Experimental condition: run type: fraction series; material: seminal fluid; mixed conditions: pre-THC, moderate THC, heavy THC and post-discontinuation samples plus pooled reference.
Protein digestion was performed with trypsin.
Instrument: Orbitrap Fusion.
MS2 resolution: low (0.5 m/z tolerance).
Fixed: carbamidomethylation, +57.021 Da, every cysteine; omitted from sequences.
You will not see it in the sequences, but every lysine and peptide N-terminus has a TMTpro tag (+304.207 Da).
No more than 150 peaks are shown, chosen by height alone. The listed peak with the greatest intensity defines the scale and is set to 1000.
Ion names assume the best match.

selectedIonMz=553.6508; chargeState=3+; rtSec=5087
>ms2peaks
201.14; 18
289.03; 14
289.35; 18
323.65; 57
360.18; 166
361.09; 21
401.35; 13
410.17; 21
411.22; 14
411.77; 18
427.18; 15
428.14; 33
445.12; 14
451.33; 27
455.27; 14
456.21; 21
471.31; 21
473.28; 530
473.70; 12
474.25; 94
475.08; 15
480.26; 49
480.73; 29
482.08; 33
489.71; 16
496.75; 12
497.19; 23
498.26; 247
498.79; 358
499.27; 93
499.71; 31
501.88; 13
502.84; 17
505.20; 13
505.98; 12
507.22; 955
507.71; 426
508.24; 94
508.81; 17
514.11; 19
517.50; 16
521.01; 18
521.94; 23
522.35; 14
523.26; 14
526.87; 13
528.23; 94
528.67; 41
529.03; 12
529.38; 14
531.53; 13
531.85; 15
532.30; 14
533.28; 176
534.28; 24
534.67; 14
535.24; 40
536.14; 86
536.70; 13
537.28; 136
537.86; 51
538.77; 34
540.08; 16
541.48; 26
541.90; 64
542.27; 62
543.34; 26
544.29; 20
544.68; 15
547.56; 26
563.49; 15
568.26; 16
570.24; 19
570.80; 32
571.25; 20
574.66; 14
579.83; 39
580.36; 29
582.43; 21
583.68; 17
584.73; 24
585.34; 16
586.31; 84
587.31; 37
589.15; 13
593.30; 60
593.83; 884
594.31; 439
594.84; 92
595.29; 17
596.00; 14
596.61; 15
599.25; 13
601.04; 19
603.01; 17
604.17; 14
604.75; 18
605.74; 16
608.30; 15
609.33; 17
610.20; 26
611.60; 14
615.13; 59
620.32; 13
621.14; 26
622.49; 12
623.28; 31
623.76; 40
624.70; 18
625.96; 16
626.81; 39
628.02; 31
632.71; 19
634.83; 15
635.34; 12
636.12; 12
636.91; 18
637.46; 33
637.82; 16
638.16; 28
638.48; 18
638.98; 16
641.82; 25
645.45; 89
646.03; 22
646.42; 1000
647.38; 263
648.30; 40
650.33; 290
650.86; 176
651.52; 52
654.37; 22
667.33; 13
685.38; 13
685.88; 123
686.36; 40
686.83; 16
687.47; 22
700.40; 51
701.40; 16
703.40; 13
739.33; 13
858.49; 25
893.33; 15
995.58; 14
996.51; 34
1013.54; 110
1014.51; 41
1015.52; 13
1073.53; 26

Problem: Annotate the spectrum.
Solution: 360.18 y3 +ANR | 473.28 y4 +I | 586.31 y5 +I | 700.40 y6 +N | 1013.54 y9 +PDT | 507.22 y9(2+) | 533.28 b2 +DL | 646.42 b3 +L | 858.49 b5 +PD | 480.26 b6(2+) +T | 1073.53 b7 +N | 537.28 b7(2+) | 593.83 b8(2+) +I | 650.33 b9(2+) +I | 685.88 b10(2+) +A | 456.21 y4-17 | 498.26 y9-18(2+) | 528.23 b7-18(2+) | 361.09 y3 iso1 | 534.28 b2 iso1 | 587.31 y5 iso1 | 647.38 b3 iso1 | 701.40 y6 iso1 | 1014.51 y9 iso1

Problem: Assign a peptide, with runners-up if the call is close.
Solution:
* DLLPDTNIIANR, 99%

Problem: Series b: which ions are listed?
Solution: b2, b3, b5, b6, b7, b8, b9 and b10.

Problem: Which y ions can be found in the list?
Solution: y3, y4, y5, y6 and y9.

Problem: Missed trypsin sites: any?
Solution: Zero missed sites.